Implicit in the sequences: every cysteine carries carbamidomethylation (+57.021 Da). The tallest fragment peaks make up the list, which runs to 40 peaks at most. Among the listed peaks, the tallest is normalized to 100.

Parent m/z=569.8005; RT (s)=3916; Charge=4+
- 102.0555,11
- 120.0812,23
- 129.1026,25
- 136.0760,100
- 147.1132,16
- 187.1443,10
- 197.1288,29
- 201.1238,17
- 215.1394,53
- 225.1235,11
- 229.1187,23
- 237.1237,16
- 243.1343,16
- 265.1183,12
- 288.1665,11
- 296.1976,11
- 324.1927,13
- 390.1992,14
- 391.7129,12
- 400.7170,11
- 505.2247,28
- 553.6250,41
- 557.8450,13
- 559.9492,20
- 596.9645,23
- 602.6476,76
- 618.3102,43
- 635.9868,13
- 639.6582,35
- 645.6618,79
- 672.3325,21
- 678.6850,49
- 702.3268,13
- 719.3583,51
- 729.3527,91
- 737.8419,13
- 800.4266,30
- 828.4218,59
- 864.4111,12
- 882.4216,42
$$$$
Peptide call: ELVEFAQDDDRLREERKK
Est. probability: 90%
Chemical formula: C96H158N30O34
Precursor error: +7.6 ppm
Matched intensity: 40%
Order taken from the database: E1-L2, A6-D10, R11-K17
Assigned peaks: 645.66 y15³⁺, 602.65 y14³⁺, 215.14 a2, 678.69 y16³⁺, 618.31 b5, 553.63 y13³⁺, 129.10 y1-H2O, 120.08 imm(F), 147.11 y1, 243.13 b2, 324.19 b3-H2O, 557.85 y8²⁺, 102.06 a1, 225.12 b2-H2O

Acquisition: The sample material stems from Homo sapiens. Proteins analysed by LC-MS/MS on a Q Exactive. Sample conditions: method: Q Exactive, LC-MS/MS. The proteins were cleaved with trypsin. Dissociation method: HCD.